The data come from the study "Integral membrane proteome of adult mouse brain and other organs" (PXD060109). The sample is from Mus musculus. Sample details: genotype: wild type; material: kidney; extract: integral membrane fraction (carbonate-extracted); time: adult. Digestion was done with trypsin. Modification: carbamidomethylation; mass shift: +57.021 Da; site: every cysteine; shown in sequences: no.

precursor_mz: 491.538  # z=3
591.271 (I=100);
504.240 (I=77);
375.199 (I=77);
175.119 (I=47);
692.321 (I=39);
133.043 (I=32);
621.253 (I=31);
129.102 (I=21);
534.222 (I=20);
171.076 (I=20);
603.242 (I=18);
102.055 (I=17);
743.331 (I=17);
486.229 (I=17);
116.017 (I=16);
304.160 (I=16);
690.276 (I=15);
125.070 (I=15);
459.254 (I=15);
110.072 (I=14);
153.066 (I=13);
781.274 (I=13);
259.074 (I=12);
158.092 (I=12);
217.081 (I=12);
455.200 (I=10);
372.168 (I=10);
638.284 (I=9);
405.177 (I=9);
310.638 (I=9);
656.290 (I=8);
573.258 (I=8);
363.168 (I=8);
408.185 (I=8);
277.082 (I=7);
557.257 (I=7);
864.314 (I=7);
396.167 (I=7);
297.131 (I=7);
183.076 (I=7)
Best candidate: KEM[Oxidation]ESCTSEAER - 99%
Modified residues: oxidation on M3; Formula: C55H93N17O26S2; Monoisotopic mass: 1471.5919 Da; Matched intensity: 72%; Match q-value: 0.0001; Species: Mus musculus; Measured neutral mass: 1471.592 Da; Order taken from the database: K1-M3
Annotation:
m/z 102.055: imm E
m/z 133.043: imm C(cam)
m/z 158.092: y1-NH3
m/z 175.119: y1
m/z 217.081: internal ES
m/z 259.074: internal EM[Oxidation]-H2O
m/z 277.082: internal EM[Oxidation]
m/z 304.160: y2
m/z 375.199: y3
m/z 405.177: b3
m/z 486.229: y4-H2O
m/z 504.240: y4
m/z 534.222: b4
m/z 557.257: b5-CH4SO
m/z 573.258: y5-H2O
m/z 591.271: y5
m/z 603.242: b5-H2O
m/z 621.253: b5
m/z 692.321: y6
m/z 781.274: b6
m/z 864.314: b7-H2O